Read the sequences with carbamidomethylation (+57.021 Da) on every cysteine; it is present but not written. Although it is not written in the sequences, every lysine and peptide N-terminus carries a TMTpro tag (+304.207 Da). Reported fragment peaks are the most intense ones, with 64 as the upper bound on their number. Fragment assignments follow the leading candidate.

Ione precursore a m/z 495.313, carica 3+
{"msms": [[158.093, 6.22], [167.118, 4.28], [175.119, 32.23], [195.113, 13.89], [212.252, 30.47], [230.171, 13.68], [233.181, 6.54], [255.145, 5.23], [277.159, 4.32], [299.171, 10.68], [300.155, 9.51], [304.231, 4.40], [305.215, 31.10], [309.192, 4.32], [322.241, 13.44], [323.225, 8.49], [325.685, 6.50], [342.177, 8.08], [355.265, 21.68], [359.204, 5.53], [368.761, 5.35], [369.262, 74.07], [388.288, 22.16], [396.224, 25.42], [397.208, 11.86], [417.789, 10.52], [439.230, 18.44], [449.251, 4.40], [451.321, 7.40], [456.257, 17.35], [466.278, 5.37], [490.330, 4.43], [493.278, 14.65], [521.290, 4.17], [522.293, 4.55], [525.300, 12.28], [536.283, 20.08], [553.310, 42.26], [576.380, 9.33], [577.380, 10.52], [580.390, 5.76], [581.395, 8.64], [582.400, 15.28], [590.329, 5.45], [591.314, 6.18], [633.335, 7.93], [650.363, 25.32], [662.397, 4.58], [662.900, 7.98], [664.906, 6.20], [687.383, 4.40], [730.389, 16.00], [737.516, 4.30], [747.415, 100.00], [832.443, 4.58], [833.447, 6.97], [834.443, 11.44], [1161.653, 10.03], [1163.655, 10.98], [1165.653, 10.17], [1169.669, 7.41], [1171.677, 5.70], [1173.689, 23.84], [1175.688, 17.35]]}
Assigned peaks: y_1-17 (158.093), int(PP-28) (167.118), y_1 (175.119), int(PP) (195.113), y_5(2+) (277.159), intact tag (305.215), y_6(2+) (325.685), y_3-17 (342.177), y_3 (359.204), b_1(2+) (369.262), b_2(2+) (417.789), y_4-17 (439.230), y_4 (456.257), y_5-17 (536.283), y_5 (553.310), y_6-17 (633.335), y_6 (650.363), y_7-17 (730.389), b_1 (737.516), y_7 (747.415)
Assignment: KPPPPPSR (confidence 99%)
Modifications: only the fixed ones; Formula: C56[13C]14H116N14[15N]4O16; Monoisotopic mass: 1482.9168 Da; Intensity explained: 50%

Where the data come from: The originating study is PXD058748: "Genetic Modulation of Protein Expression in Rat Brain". The sample was taken from Rattus norvegicus. Sample conditions: material: whole brain. The enzyme used for digestion was trypsin. Mass spectrometer: Orbitrap Fusion. Fragmentation method: HCD.